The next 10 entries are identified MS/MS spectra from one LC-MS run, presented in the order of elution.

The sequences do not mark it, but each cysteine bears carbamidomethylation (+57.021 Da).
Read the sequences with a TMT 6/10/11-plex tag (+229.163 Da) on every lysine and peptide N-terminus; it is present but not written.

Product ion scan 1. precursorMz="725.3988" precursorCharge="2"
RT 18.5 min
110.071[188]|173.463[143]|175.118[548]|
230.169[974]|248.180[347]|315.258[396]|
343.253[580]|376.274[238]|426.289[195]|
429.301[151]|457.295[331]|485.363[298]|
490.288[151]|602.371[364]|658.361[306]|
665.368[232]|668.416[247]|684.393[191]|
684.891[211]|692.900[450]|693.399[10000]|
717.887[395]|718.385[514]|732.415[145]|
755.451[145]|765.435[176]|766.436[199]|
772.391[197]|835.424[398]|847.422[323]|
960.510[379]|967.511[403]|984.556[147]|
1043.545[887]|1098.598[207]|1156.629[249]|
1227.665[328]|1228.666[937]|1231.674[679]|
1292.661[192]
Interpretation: LM(+15.99)IESTQNLR - 90%
Protein match: Squalene synthase (CTHT_0047830, G0SAU6) | Measured neutral mass: 1448.783 Da
Assignments: {"693.399": "p-64^2", "230.169": "cleaved tag", "1043.545": "y(9)-64", "343.253": "b(1)", "175.118": "y(1)", "718.385": "y(6)", "315.258": "a(1)", "960.510": "y(8)", "847.422": "y(7)", "668.416": "b(4)-64", "1098.598": "b(8)-64", "426.289": "b(2)-64", "490.288": "b(2)", "984.556": "b(7)-64", "732.415": "b(4)", "755.451": "b(5)-64"}

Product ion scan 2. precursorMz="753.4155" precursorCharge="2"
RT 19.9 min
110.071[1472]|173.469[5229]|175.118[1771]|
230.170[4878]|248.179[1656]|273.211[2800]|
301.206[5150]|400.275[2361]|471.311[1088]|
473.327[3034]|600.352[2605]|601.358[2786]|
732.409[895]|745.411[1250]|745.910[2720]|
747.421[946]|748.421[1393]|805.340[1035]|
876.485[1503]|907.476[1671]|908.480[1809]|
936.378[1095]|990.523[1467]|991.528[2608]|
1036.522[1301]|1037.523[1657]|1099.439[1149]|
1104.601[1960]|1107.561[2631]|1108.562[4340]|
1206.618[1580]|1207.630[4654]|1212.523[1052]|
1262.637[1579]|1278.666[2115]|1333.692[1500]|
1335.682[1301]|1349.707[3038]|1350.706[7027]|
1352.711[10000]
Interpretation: AVAEFQNLQTR - 99%
Protein match: GrpE protein homolog (CTHT_0016060, G0S257) | Measured neutral mass: 1504.816 Da
Assignments: {"301.206": "b(1)", "230.170": "cleaved tag", "273.211": "a(1)", "600.352": "b(4)", "400.275": "b(2)", "175.118": "y(1)", "471.311": "b(3)", "747.421": "b(5)"}

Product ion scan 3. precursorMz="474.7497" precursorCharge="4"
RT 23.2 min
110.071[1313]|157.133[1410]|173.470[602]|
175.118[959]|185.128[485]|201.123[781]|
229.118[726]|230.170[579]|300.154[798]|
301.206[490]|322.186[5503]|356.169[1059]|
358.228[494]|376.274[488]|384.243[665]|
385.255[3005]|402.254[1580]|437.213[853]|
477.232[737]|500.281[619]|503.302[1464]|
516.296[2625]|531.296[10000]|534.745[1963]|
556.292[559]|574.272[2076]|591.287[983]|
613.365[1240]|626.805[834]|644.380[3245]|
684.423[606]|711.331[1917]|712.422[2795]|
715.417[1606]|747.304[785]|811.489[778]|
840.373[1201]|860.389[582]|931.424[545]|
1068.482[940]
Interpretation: ATEIAIDLEHHDFR - 99%
Protein match: Exosome complex exonuclease rrp6-like protein (CTHT_0016380, G0S289) | Measured neutral mass: 1894.970 Da
Assignments: {"531.296": "b(3)", "322.186": "y(2)", "644.380": "b(4)", "574.272": "y(4)", "534.745": "y(8)^2", "711.331": "y(5)", "715.417": "b(5)", "402.254": "b(2)", "503.302": "a(3)", "157.133": "int(IA-28)", "110.071": "imm H", "840.373": "y(6)", "356.169": "y(5)^2", "591.287": "y(9)^2", "175.118": "y(1)", "1068.482": "y(8)", "437.213": "y(3)", "626.805": "y(10)^2", "300.154": "int(AID)", "201.123": "int(ID-28)", "477.232": "y(7)^2", "229.118": "int(ID)", "384.243": "b(2)-18", "230.170": "cleaved tag", "301.206": "b(1)", "185.128": "int(IA)"}
Probable second peptide in the scan: QTGPVVLDPLR [z=3] - y(3) 385.255, y(4) 500.281, b(3) 516.296, y(5) 613.365, b(5) 712.422, b(6) 811.489

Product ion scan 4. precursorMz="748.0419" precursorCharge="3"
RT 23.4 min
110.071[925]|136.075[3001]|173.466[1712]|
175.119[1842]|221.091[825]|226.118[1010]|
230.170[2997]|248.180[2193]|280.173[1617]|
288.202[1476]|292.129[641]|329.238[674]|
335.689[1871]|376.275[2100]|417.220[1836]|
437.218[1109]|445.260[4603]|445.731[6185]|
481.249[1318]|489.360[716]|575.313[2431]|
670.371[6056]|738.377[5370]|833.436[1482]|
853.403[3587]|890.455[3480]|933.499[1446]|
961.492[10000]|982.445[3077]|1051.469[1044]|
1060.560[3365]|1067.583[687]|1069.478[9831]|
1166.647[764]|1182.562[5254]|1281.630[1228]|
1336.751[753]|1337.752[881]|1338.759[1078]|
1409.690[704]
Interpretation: SQPQYGAVLSEDYGTEIR - 99%
Protein match: Sulfite reductase [NADPH] subunit beta (CTHT_0039450, G0S4A2) | Measured neutral mass: 2241.104 Da
Assignments: {"961.492": "b(7)", "1069.478": "y(9)", "670.371": "b(4)", "738.377": "y(6)", "1182.562": "y(10)", "445.260": "b(2)", "853.403": "y(7)", "890.455": "b(6)", "1060.560": "b(8)", "982.445": "y(8)", "136.075": "imm Y", "230.170": "cleaved tag", "575.313": "y(5)", "175.119": "y(1)", "833.436": "b(5)", "288.202": "y(2)", "933.499": "a(7)", "1281.630": "y(11)", "1051.469": "y(9)-18", "226.118": "int(QP)", "221.091": "int(YG)", "1409.690": "y(13)", "292.129": "int(QY)"}

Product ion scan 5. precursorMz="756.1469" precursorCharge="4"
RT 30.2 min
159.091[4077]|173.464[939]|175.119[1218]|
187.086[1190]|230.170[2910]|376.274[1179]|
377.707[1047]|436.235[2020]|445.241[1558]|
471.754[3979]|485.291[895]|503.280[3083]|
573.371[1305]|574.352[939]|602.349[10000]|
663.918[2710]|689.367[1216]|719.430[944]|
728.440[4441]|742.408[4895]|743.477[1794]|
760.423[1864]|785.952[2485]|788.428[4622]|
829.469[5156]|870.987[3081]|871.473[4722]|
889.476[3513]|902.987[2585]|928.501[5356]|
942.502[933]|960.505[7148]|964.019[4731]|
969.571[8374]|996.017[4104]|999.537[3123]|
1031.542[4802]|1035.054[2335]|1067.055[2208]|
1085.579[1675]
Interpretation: SWVWTAAADM(+15.99)SDEKPEAVTLAIR - 99%
Protein match: Ran-specific GTPase-activating protein 1-like protein (CTHT_0026550, G0S6K6) | Measured neutral mass: 3020.558 Da
Assignments: {"602.349": "b(3)", "969.571": "y(9)", "960.505": "b(6)", "829.469": "y(13)^2", "1031.542": "b(7)", "964.019": "y(16)-64^2", "871.473": "b(5)-18", "788.428": "b(4)", "728.440": "y(11)^2", "996.017": "y(16)^2", "159.091": "imm W", "889.476": "b(5)", "503.280": "b(2)", "870.987": "y(14)-64^2", "230.170": "cleaved tag", "663.918": "y(10)^2", "902.987": "y(14)^2", "785.952": "y(12)^2", "1035.054": "y(18)-64^2", "1067.055": "y(18)^2", "743.477": "y(7)", "573.371": "y(5)", "175.119": "y(1)", "689.367": "int(SDEK)", "719.430": "y(11)-18^2", "574.352": "a(3)", "942.502": "b(6)-18", "485.291": "y(9)^2"}

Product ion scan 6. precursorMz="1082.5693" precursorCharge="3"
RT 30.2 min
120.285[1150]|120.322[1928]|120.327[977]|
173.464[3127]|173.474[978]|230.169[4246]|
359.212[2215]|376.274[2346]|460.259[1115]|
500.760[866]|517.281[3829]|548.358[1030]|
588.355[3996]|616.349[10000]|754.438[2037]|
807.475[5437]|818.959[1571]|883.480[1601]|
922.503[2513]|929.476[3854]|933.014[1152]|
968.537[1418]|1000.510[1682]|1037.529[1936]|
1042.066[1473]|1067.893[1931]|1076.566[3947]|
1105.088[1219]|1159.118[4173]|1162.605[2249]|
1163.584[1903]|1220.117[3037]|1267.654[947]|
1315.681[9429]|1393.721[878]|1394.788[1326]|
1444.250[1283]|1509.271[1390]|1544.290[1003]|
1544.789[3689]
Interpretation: ETGVPTDAYFAVEEIKDDGTTTAK - 99%
Protein match: 26S proteasome regulatory subunit-like protein (CTHT_0005020, G0RY12) | Measured neutral mass: 3244.686 Da
Assignments: {"616.349": "b(4)", "1315.681": "y(20)^2", "807.475": "y(6)", "230.169": "cleaved tag", "1159.118": "y(17)^2", "588.355": "a(4)", "1076.566": "p-18^3", "929.476": "b(7)", "517.281": "b(3)", "1220.117": "b(18)^2", "922.503": "y(7)", "376.274": "y(1)", "1162.605": "b(17)^2", "359.212": "b(1)", "754.438": "y(10)^2", "1037.529": "y(8)", "1163.584": "b(9)", "1000.510": "b(8)", "883.480": "y(12)^2", "818.959": "y(11)^2", "1042.066": "y(15)^2", "968.537": "y(14)^2", "1394.788": "y(9)", "1444.250": "y(23)^2", "1105.088": "b(16)^2", "933.014": "y(13)^2", "460.259": "b(2)", "548.358": "y(3)", "1393.721": "y(22)^2"}

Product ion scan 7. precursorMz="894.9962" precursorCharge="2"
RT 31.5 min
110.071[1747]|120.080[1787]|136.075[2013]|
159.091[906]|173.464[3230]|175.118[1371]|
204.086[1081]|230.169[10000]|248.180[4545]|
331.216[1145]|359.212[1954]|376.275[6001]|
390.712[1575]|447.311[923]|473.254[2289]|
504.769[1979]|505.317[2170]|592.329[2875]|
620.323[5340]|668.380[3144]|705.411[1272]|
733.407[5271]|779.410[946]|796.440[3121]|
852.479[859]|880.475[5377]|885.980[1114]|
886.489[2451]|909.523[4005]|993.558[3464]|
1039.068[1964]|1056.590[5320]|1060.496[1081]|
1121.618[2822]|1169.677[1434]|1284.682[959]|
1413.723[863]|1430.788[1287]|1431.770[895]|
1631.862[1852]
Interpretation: ENFIFLQYEK - 99%
Protein match: UBX domain-containing protein (CTHT_0055830, G0SC40) | Measured neutral mass: 1787.978 Da
Assignments: {"230.169": "cleaved tag", "376.275": "y(1)", "880.475": "b(5)", "620.323": "b(3)", "1056.590": "y(6)", "733.407": "b(4)", "909.523": "y(5)", "993.558": "b(6)", "668.380": "y(3)", "796.440": "y(4)", "592.329": "a(3)", "1121.618": "b(7)", "886.489": "p-17^2", "473.254": "b(2)", "505.317": "y(2)", "136.075": "imm Y", "359.212": "b(1)", "120.080": "imm F", "1169.677": "y(7)", "1430.788": "y(9)", "705.411": "a(4)", "331.216": "a(1)", "1284.682": "b(8)", "779.410": "y(4)-17", "1413.723": "b(9)", "852.479": "a(5)"}

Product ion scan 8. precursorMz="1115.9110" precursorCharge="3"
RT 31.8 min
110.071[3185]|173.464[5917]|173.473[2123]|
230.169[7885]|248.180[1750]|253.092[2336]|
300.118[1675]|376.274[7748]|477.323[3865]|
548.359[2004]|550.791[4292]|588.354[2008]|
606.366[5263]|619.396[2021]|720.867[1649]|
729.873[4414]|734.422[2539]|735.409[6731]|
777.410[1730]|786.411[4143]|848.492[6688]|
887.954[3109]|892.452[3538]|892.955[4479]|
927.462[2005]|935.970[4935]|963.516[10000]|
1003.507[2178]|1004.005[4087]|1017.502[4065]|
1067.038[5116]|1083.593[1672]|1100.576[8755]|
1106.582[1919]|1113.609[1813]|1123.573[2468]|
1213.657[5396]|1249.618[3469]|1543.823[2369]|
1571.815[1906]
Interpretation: RPFFYLTGCSLPDSYVIHDIETEK - 98%
Protein match: Xaa-Pro aminopeptidase (CTHT_0021370, G0S3I4) | Measured neutral mass: 3344.711 Da
Assignments: {"963.516": "y(6)", "1100.576": "y(7)", "230.169": "cleaved tag", "376.274": "y(1)", "735.409": "y(4)", "848.492": "y(5)", "1213.657": "y(8)", "606.366": "y(3)", "1067.038": "b(16)^2", "935.970": "b(14)^2", "892.955": "b(13)^2 iso1", "729.873": "b(10)^2", "550.791": "y(7)^2", "786.411": "b(11)^2", "1017.502": "b(15)^2", "892.452": "b(13)^2", "1249.618": "b(19)^2", "110.071": "imm H", "887.954": "y(13)^2", "1123.573": "b(17)^2", "1543.823": "a(11)", "253.092": "int(HD)", "588.354": "y(3)-18", "927.462": "b(14)-17^2", "1571.815": "b(11)", "777.410": "b(11)-18^2", "300.118": "int(PDS)", "720.867": "b(10)-18^2"}

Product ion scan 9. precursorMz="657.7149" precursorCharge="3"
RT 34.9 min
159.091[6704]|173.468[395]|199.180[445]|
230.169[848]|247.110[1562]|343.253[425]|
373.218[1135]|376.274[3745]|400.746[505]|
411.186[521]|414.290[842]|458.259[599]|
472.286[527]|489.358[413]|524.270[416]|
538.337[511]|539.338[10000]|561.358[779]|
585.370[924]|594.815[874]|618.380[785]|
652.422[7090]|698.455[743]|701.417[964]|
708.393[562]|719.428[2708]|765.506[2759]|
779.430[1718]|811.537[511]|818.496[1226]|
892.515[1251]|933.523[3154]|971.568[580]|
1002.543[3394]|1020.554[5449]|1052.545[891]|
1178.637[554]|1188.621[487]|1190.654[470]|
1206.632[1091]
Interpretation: LAFGTVDSWLIYK - 99%
Protein match: glycerol kinase (CTHT_0042250, G0SAG9) | Measured neutral mass: 1970.123 Da
Assignments: {"539.338": "y(2)", "652.422": "y(3)", "159.091": "imm W", "1020.554": "b(8)", "376.274": "y(1)", "1002.543": "b(8)-18", "933.523": "b(7)", "765.506": "y(4)", "719.428": "b(5)", "779.430": "y(11)^2", "818.496": "b(6)", "1206.632": "b(9)", "701.417": "b(5)-18", "230.169": "cleaved tag", "414.290": "b(2)", "618.380": "b(4)", "561.358": "b(3)", "1178.637": "a(9)", "1188.621": "b(9)-18", "343.253": "b(1)"}

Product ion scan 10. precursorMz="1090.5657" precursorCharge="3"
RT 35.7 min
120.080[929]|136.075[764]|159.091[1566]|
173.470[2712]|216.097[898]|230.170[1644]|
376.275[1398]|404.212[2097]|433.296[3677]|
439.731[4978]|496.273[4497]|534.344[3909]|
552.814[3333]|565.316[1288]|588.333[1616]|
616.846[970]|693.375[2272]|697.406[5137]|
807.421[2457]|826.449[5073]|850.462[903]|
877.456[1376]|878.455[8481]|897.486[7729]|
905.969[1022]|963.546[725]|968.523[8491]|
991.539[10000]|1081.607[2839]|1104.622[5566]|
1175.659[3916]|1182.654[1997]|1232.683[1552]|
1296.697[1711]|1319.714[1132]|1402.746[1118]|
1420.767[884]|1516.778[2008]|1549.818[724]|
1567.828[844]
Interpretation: STFQNAILAGSTFWGYNTLAAEYTGK - 99%
Protein match: Rhomboid family membrane protein (CTHT_0066470, G0SGI7) | Measured neutral mass: 3268.675 Da
Assignments: {"991.539": "b(7)", "968.523": "y(7)", "878.455": "b(6)", "897.486": "y(6)", "1104.622": "b(8)", "697.406": "y(4)", "826.449": "y(5)", "1175.659": "b(9)", "534.344": "y(3)", "433.296": "y(2)", "1081.607": "y(8)", "807.421": "b(5)", "693.375": "b(4)", "1516.778": "y(12)", "1182.654": "y(9)", "1296.697": "y(10)", "230.170": "cleaved tag", "159.091": "imm W", "1232.683": "b(10)", "376.275": "y(1)", "565.316": "b(3)", "1319.714": "b(11)", "1402.746": "b(12)-18", "120.080": "imm F", "850.462": "a(6)", "216.097": "int(NT)", "1420.767": "b(12)", "1567.828": "b(13)", "136.075": "imm Y", "963.546": "a(7)", "1549.818": "b(13)-18"}

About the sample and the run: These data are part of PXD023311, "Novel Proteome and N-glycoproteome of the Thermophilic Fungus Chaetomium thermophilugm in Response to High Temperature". The analysed material came from Thermochaetoides thermophila. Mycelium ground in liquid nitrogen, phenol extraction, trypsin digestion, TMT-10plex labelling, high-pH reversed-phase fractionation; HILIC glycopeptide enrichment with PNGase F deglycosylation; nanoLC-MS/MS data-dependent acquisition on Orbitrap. Sample conditions: strain: CGMCC 3.17990; material: mycelium; medium: CCM medium; time: 3 days growth; temperature: 30, 50 and 55 °C mixed in one TMT set; fraction: 8. Peptides were generated by digestion with trypsin. Setup: Q Exactive Plus, HCD.